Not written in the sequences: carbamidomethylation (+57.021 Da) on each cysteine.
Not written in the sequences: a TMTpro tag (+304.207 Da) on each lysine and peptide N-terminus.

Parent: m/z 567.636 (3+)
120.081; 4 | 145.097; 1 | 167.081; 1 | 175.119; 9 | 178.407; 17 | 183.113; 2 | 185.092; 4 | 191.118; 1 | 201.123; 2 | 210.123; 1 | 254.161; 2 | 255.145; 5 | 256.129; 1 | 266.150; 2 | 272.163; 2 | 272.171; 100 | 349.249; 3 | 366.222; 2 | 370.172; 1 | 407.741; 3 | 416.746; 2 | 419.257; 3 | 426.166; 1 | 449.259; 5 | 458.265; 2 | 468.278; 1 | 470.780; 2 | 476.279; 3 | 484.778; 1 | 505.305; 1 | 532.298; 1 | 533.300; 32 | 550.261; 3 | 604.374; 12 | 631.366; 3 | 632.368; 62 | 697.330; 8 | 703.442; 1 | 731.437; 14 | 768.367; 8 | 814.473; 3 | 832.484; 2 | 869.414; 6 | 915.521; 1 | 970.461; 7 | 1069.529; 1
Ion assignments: 175.119 is y1 | 272.171 is y2 | 550.261 is y4 | 697.330 is y5 | 768.367 is y6 | 869.414 is y7 | 970.461 is y8 | 1069.529 is y9 | 419.257 is b1 | 476.279 is b2 | 533.300 is b3 | 632.368 is b4 | 731.437 is b5 | 832.484 is b6 | 254.161 is y2-H2O | 255.145 is y2-NH3 | 370.172 is y3-NH3 | 458.265 is b2-H2O | 814.473 is b6-H2O | 915.521 is b7-H2O | 505.305 is a3 | 604.374 is a4 | 703.442 is a5 | 183.113 is int. VT-H2O | 201.123 is int. VT | 426.166 is int. FYD | 120.081 is immonium F
Best candidate: NGGVVTTAFYDPR
P(correct): 99%
Modifications: only the fixed ones | Molecular formula: C70[13C]7H118N18[15N]2O23 | Theoretical neutral mass: 1699.8854 Da | Bond coverage: 11 of 12 | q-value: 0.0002 | From protein: Large ribosomal subunit protein uL15m (MRPL15, Q9P015) | Residues: 170-182 | Protein's organism: Homo sapiens

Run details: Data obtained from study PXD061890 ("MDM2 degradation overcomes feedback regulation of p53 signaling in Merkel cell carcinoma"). The sample analysed here came from Homo sapiens. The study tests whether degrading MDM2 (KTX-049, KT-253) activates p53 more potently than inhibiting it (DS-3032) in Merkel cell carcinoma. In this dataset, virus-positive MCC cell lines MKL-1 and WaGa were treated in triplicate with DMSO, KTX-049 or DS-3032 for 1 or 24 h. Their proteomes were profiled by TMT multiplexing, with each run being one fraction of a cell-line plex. Cells lysed in 8 M urea/EPPS, reduced (TCEP), alkylated (iodoacetamide), methanol-chloroform precipitated, trypsin digested, TMT labelled and fractionated; analysed on Orbitrap Fusion Lumos. Digestion enzyme: trypsin. Instrument and fragmentation method: Orbitrap Fusion Lumos, HCD.